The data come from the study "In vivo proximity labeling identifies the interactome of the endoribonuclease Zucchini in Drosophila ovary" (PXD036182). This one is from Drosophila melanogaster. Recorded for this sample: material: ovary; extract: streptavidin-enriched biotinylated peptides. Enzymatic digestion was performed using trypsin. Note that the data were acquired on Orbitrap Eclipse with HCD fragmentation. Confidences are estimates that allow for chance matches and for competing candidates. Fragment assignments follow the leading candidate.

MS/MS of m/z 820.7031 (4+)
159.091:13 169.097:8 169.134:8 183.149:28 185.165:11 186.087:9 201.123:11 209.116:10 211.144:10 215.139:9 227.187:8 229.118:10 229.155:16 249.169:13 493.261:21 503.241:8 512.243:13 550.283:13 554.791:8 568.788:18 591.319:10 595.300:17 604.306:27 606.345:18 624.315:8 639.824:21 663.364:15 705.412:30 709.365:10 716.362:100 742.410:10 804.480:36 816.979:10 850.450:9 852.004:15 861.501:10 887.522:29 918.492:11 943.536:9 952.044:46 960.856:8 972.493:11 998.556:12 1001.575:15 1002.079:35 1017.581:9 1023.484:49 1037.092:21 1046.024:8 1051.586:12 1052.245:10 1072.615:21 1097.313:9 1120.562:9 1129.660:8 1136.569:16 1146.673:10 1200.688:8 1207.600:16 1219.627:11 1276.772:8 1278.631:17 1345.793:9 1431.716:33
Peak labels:
y5	493.261
y6 +I	606.345
y7 +V	705.412
y8 +V	804.480
y12	1146.673
y14 +AK	1345.793
y17 2+ +ATK[Carbamidomethyl]	852.004
y18 2+ +A	887.522
y19 2+ +E	952.044
y20 2+ +V	1001.575
y21 2+ +A	1037.092
y22 2+ +A	1072.615
y30 3+	960.856
y31 3+ +I	998.556
b3 +GAG	186.087
b12	1023.484
b12 2+	512.243
b13 +I	1136.569
b13 2+	568.788
b14 +A	1207.600
b14 2+	604.306
b15 +A	1278.631
b15 2+	639.824
y19-NH3 2+	943.536
b12-H2O 2+	503.241
b14-H2O 2+	595.300
internal ID-CO	201.123
internal TI	215.139
internal ID	229.118
y20 2+ isotope	1002.079
Leading candidate: GAGTIDASHAAAIAAVEAATK[Carbamidomethyl]AKASAIVVITTSGK
Probability correct: 35%